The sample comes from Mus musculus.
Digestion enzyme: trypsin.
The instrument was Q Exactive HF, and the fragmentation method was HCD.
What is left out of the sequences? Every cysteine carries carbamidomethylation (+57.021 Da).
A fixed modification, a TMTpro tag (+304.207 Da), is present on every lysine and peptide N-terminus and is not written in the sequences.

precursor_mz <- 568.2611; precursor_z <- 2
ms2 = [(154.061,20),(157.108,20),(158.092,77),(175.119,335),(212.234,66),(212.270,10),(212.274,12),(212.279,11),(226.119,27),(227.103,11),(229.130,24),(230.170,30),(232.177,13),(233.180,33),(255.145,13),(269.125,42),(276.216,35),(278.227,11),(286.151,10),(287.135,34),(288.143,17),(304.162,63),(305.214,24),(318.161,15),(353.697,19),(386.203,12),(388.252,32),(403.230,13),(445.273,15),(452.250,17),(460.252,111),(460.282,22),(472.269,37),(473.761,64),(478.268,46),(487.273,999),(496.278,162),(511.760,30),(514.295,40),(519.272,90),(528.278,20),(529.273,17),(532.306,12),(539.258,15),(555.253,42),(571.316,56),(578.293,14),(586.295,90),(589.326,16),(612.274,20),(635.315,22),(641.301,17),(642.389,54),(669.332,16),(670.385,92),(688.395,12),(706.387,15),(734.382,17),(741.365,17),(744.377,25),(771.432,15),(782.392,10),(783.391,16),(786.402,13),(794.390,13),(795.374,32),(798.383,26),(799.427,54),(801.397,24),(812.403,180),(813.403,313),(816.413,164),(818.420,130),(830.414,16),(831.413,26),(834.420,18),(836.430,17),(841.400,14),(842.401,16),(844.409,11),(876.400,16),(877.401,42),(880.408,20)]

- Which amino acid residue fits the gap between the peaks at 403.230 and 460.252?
  The match is glycine (G): gap 57.022, residue mass 57.021.

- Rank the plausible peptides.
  {"M[Oxidation]GS[Phospho]GVER": "99%"}

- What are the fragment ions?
  y1 = 175.119; y2 = 304.162; y3 = 403.230; y4 = 460.252; b1 = 452.250; y1-H2O = 157.108; y1-NH3 = 158.092; y2-H2O = 286.151; y2-NH3 = 287.135; y3-NH3 = 386.203; y5-H3PO4 = 529.273; y6-H3PO4 = 586.295; b2-CH4SO = 445.273; b3-H3PO4 = 578.293; b3-CH4SO = 612.274; b4-H3PO4 = 635.315; b5-H3PO4 = 734.382; prec-H3PO4++ = 519.272; intact tag = 305.214

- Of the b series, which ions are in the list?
  b1.

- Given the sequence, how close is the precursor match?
  m/z calculated: 568.2605. Resulting error: +1.0 ppm.

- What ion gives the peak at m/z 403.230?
  The ion at m/z 403.230 is y3, corresponding to the last 3 residues (VER), charge 1+.